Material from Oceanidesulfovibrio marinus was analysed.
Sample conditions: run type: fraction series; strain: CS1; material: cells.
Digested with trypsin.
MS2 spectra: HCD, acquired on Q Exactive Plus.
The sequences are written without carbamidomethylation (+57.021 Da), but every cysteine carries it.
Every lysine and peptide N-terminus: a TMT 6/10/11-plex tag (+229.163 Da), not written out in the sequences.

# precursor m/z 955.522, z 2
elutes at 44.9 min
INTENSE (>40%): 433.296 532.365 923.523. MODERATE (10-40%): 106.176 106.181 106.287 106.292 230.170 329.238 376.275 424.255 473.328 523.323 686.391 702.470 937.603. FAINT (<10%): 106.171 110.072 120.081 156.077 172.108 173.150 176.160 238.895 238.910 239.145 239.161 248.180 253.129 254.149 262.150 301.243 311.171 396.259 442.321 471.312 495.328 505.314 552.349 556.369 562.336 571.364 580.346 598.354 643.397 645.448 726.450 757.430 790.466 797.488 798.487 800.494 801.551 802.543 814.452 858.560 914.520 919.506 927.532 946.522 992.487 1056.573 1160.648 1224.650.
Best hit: VLEDAGIEFSM[Oxidation]PK (0.99)
Molecular formula: C80[13C]8H142N16[15N]2O26S; Theoretical neutral mass: 1909.0272 Da; Matched intensity: 34%; Bonds covered: 10 of 12; Measured neutral mass: 1909.029 Da
Annotated peaks: {"F immonium": 120.081, "intact tag": 230.170, "a1": 301.243, "b1": 329.238, "y1": 376.275, "b2": 442.321, "y2": 473.328, "b3": 571.364, "y4-64": 643.397, "b4": 686.391, "b5": 757.430, "y5-64": 790.466, "b6": 814.452, "y6-64": 919.506, "parent-64^2": 923.523, "b7": 927.532, "parent-18^2": 946.522, "b8": 1056.573, "y9-64": 1160.648, "y9": 1224.650}